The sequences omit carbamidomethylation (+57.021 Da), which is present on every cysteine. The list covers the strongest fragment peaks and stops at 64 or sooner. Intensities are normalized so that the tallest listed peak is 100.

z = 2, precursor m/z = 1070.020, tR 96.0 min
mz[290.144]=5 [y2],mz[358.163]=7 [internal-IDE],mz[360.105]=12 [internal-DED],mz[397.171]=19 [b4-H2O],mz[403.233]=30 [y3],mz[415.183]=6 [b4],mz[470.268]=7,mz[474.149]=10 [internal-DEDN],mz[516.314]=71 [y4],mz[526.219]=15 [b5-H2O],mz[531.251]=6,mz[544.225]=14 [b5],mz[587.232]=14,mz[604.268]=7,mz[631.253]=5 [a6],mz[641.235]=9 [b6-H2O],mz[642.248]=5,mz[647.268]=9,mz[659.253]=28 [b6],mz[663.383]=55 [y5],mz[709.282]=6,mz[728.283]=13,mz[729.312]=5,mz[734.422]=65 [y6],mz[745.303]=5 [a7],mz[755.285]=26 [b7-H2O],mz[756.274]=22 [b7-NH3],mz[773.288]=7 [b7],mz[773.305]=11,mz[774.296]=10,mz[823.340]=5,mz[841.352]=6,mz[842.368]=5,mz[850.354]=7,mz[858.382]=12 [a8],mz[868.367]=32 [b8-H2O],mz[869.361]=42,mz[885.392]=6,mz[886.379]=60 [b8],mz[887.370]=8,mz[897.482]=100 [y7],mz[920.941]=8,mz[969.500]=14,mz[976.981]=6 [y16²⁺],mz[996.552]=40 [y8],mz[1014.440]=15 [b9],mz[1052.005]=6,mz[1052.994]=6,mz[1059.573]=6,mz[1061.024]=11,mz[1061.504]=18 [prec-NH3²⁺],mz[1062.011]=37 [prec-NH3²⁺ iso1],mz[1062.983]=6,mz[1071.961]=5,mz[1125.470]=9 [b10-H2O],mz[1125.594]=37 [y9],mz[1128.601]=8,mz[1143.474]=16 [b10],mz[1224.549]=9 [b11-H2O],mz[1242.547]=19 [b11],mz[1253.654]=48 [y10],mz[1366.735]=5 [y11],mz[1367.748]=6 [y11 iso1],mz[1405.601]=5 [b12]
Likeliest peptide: EGIDEDNIQEVYAFLLDR (confidence 99%)
PTMs: none | Chemical formula: C94H143N23O34 | Monoisotopic mass: 2138.0168 Da | Matched intensity: 79% | Bonds covered: 14 of 17 | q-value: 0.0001 | Order not shown by the fragments: E1-G2, I3-D4, D17-R18

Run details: The sample was prepared from Adineta vaga. Experimental condition: material: whole animal soluble protein extract. Enzyme used for proteolysis: trypsin. Instrument of acquisition: timsTOF Pro.